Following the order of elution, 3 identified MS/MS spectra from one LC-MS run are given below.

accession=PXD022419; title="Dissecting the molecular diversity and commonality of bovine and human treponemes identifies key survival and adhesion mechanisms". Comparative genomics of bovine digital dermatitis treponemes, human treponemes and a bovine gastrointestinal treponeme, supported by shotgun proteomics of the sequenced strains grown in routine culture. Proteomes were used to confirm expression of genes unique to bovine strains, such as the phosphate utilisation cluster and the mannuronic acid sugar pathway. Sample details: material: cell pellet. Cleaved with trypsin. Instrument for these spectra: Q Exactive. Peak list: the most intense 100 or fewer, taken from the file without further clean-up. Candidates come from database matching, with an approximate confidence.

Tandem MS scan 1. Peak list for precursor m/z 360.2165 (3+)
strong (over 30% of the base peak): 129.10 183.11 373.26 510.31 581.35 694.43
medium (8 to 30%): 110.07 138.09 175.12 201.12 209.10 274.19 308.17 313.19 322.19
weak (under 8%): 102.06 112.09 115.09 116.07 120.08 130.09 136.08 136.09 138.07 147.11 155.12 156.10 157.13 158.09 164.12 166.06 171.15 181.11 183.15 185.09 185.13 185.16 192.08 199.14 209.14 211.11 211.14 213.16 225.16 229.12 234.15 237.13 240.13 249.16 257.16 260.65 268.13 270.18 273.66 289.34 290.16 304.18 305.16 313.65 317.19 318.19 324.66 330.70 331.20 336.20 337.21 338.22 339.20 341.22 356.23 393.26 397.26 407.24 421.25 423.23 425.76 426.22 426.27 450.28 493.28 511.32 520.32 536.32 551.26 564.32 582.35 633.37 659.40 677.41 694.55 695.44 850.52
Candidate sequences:
#1 EVGVIAHVVR (confidence 0.99)
Explained intensity: 68%; Residues whose order the peaks leave open: E1-V2
Peak annotations:
102.06 a1
110.07 imm. H
112.09 imm. R-NH3
157.13 int(IA-CO)
158.09 y1-NH3
171.15 int(VV-CO)
175.12 y1
181.11 int(AH-CO)
185.13 int(IA)
185.16 int(VI-CO)
199.14 int(VV)
201.12 a2
209.10 int(AH)
209.14 int(HV-CO)
211.11 b2-H2O
213.16 int(VI)
229.12 b2
237.13 int(HV)
257.16 y2-NH3
270.18 int(GVI)
274.19 y2
308.17 int(AHV)
322.19 int(IAH)
336.20 int(HVV)
337.21 int(HVV) isotope
341.22 int(GVIA)
356.23 y3-NH3
373.26 y3
397.26 y7^2
407.24 int(AHVV)
421.25 int(VIAH)
425.76 y8^2
493.28 y4-NH3
510.31 y4
511.32 y4 isotope
564.32 y5-NH3
581.35 y5
582.35 y5 isotope
677.41 y6-NH3
694.43 y6
695.44 y6 isotope
850.52 y8

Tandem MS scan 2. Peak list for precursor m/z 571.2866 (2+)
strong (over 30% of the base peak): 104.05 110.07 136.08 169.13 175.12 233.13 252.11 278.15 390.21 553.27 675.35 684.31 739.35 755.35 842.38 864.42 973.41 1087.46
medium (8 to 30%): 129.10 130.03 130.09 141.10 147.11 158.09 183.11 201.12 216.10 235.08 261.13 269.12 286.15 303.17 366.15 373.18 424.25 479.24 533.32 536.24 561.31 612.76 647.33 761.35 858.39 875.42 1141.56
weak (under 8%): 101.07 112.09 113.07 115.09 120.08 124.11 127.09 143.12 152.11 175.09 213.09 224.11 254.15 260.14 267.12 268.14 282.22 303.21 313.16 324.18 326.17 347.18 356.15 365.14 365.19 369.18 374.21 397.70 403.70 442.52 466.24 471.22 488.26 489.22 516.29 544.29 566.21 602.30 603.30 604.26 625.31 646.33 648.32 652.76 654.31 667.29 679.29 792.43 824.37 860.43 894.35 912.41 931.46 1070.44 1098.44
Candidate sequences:
#1 [Gln->pyro-Glu]-QVAVDRPDMK (confidence 0.99)
Explained intensity: 20%; Residues whose order the peaks leave open: Q1-V2, R6-D8
Peak annotations:
101.07 imm. Q
104.05 imm. M
112.09 imm. R-NH3
129.10 y1-H2O
130.09 y1-NH3
147.11 y1
183.11 a2
254.15 a3
260.14 y2-H2O
261.13 y2-NH3
278.15 y2
466.24 y8^2
646.33 y5
761.35 y6
860.43 y7
864.42 b8
931.46 y8
1141.56 precursor
Probably mixed in: M[Oxidation]IINHNMSAMYSQR (3+), giving y1 175.12, y2 303.17, y3 390.21, y4 553.27, b5 625.31, y5 684.31, b6 739.35, y6 755.35, y7 842.38, y8 973.41, y9 1087.46

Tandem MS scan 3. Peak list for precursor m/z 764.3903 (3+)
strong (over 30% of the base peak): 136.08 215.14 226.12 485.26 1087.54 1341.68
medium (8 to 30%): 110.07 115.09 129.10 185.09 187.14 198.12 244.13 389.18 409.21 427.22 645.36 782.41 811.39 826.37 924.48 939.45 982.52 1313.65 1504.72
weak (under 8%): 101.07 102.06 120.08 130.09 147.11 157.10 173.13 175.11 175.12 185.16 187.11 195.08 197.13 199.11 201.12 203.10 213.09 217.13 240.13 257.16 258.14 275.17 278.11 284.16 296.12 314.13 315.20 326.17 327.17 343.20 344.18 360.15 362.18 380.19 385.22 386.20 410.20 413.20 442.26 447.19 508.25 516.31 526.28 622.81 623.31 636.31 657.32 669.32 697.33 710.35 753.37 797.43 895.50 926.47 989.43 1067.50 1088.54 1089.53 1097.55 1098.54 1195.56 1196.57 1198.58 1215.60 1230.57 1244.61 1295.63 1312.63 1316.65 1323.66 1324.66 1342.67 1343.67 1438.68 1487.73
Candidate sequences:
#1 IETTVSGVYPFDSLHELQQK (confidence 0.85)
#2 ITETVSGVYPFDSLHELQQK (confidence 0.10)
Explained intensity: 53%; Residues whose order the peaks leave open: E2-T3, T4-V8, L17-Q18
Peak annotations (top candidate):
101.07 imm. Q
102.06 imm. E
110.07 imm. H
120.08 imm. F
129.10 y1-H2O
130.09 y1-NH3
136.08 imm. Y
147.11 y1
215.14 a2
226.12 int(VSG-H2O)
244.13 int(VSG)
257.16 y2-H2O
258.14 y2-NH3
275.17 y2
326.17 b3-H2O
343.20 int(VSGV)
344.18 b3
360.15 int(PFD)
385.22 y3-H2O
386.20 y3-NH3
427.22 b4-H2O
447.19 int(PFDS)
516.31 y4
526.28 b5-H2O
622.81 y10^2
645.36 y5
697.33 int(PFDSLH)
782.41 y6
895.50 y7
982.52 y8
1089.53 y19^2
1097.55 y9
1244.61 y10
1323.66 y11-H2O
1324.66 y11-H2O isotope
1341.68 y11
1342.67 y11 isotope
1487.73 y12-NH3
1504.72 y12
Probably mixed in: TIPQYITSFTAER (2+), giving y5 623.31, y6 710.35, y7 811.39, y8 924.48, y9 1087.54, y10 1215.60